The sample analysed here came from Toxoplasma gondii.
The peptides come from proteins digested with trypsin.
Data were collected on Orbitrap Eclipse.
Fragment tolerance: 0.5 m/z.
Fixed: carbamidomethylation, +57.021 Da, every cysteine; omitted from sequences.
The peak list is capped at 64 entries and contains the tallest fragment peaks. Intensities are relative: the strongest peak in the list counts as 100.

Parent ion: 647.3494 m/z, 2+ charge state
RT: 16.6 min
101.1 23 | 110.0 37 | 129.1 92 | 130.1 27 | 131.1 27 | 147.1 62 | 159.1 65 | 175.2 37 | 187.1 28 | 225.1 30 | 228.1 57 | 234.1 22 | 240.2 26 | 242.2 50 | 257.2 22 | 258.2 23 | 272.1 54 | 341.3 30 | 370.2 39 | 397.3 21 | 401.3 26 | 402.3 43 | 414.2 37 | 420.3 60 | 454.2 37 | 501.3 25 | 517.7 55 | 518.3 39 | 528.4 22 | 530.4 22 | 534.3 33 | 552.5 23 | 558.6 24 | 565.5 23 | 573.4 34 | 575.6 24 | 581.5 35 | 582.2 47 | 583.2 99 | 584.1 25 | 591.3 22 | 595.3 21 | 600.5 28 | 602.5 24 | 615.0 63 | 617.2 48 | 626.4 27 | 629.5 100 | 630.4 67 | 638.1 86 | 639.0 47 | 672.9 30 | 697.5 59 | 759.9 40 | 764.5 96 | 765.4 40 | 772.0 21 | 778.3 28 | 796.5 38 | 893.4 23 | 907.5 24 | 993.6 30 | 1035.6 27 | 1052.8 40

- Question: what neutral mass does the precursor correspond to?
  1292.684 Da, where the mass equals 2 times (m/z − 1.00728).

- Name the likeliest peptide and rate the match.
  LQQQVAGDIGHK, 99%

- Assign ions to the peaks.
  638.1 prec-H2O++, 147.1 y1, 697.5 y7, 242.2 b2, 1052.8 y10, 370.2 b3, 796.5 y8, 454.2 y4, 110.0 immonium H, 341.3 y3, 225.1 b2-NH3, 993.6 b10-NH3, 1035.6 y10-NH3, 626.4 y6, 907.5 y9-NH3

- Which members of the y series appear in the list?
  y1, y3, y4, y6, y7, y8 and y10.

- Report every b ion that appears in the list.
  b2 and b3.